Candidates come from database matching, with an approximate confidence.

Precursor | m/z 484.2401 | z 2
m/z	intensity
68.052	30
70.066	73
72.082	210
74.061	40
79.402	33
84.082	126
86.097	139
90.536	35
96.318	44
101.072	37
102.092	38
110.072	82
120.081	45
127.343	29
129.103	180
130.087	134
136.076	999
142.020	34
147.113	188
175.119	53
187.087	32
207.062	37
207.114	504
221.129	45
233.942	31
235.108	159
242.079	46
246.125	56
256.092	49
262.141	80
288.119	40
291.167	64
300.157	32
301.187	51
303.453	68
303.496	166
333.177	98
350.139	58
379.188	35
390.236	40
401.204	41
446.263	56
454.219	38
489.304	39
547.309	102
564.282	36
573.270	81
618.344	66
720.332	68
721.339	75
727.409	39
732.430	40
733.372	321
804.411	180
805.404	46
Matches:
1. YADATLADK (99%)
PTMs: none; Mass error: -0.2 ppm; Intensity explained: 65%; Species: Drosophila melanogaster; Observed mass: 966.466 Da; Cleavage: one end was not made by the enzyme; Order taken from the database: none
Assigned peaks:
68.052	30	unknown
70.066	73	unknown
72.082	210	unknown
74.061	40	immonium T
79.402	33	unknown
84.082	126	immonium K-NH3
86.097	139	immonium L/I
90.536	35	unknown
96.318	44	unknown
101.072	37	unknown
102.092	38	unknown
110.072	82	unknown
120.081	45	unknown
127.343	29	unknown
129.103	180	y1-H2O+
130.087	134	y1-NH3+
136.076	999	immonium Y
142.020	34	unknown
147.113	188	y1+
175.119	53	unknown
187.087	32	unknown
207.062	37	unknown
207.114	504	a2+
221.129	45	unknown
233.942	31	unknown
235.108	159	b2+
242.079	46	unknown
246.125	56	unknown
256.092	49	unknown
262.141	80	y2+
288.119	40	internal DAT
291.167	64	unknown
300.157	32	internal LAD
301.187	51	unknown
303.453	68	unknown
303.496	166	unknown
333.177	98	y3+
350.139	58	b3+
379.188	35	unknown
390.236	40	unknown
401.204	41	internal DATL
446.263	56	y4+
454.219	38	unknown
489.304	39	unknown
547.309	102	y5+
564.282	36	unknown
573.270	81	unknown
618.344	66	y6+
720.332	68	unknown
721.339	75	unknown
727.409	39	unknown
732.430	40	unknown
733.372	321	y7+
804.411	180	y8+
805.404	46	unknown

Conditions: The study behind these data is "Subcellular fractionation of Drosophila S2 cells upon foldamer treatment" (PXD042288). organism=Drosophila melanogaster. Recorded for this sample: material: cultured cells; medium: Schneider's Drosophila medium; time: 48 h. Enzyme used for proteolysis: trypsin. Mass spectrometer: Q Exactive HF. Fragmentation method: HCD.